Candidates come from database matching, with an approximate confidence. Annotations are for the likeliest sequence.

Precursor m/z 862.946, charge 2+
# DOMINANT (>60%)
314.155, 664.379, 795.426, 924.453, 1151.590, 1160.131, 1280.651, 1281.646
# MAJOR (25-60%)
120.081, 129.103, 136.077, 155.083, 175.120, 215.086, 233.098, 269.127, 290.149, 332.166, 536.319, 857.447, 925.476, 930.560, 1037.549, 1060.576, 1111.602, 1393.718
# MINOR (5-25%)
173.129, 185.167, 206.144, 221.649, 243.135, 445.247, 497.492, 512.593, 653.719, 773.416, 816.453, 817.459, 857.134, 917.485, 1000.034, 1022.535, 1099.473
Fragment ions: y8 (924.453), b3-H2O (314.155), y10 (1151.590), y11 M+1 (1281.646), y11 (1280.651), y7 (795.426), y6 (664.379), y1 (175.120), y9 (1037.549), b2-H2O (215.086), y12 (1393.718), b3 (332.166), b2 (233.098), imm Y (136.077), y4 (536.319), b4 (445.247), int(LE) (243.135)
Ranking:
1) MTVLENLEMGAYVVR	0.99
Chemical formula: C75H125N19O23S2
Calculated mass: 1723.8637 Da
Protein match: Amino acid/amide ABC transporter ATP-binding protein 2, HAAT family (TC 3.A.1.4.-) (SAMN02745219_00108, A0A1M6ADK9)
Residues: 93-107
Observed mass: 1723.877 Da
Order not shown by the fragments: M1-T2, G10-A11, Y12-V14

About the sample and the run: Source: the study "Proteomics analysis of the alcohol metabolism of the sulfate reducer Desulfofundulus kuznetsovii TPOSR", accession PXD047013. Sample from Desulfofundulus sp. TPOSR. Cell pellets sonicated in Tris-HCl, reduced (DTT), denatured (urea), alkylated (acrylamide), protein aggregation capture on magnetic beads, trypsin digestion, C8 cleanup; nanoLC C18 50 min gradient, Orbitrap Exploris 480 MS/MS, label-free quantification. The sample: strain: TPOSR (DSM 110707); genome: GCF_011393055.1; material: cells; treatment: lactate (20 mM) as electron donor; time: mid-exponential phase. Digestion protease: trypsin. Note that the data were acquired on Orbitrap Exploris 480 with HCD fragmentation.